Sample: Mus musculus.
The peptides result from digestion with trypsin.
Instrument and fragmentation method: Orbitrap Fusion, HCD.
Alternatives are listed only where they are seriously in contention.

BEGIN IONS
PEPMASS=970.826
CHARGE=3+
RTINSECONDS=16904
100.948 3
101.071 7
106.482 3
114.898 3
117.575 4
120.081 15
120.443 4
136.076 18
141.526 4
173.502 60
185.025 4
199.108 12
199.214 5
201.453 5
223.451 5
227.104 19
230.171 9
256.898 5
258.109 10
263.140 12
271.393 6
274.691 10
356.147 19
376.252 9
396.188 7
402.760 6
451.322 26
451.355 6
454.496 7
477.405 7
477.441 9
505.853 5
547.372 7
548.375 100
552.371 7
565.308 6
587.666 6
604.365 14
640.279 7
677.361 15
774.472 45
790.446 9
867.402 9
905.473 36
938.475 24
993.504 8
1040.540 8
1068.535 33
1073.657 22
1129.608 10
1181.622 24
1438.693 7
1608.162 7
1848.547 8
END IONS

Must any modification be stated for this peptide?
Yes. What should be reported: a TMTpro tag on the N-terminus and a TMTpro tag on K19.

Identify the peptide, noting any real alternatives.
(tmtpro)-AWDIDYLQEIDDPEEPEPK(tmtpro) (very strong)

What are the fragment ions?
451.322 is y1, 548.375 is y2, 274.691 is y2^2, 774.472 is y4, 1129.608 is y7, 565.308 is y7^2, 376.252 is b1, 677.361 is b3, 790.446 is b4, 905.473 is b5, 1068.535 is b6, 1181.622 is b7, 1040.540 is a6, 199.108 is PE-CO internal, 227.104 is PE internal, 258.109 is QE internal, 356.147 is PEE internal, 101.071 is Imm-Q, 136.076 is Imm-Y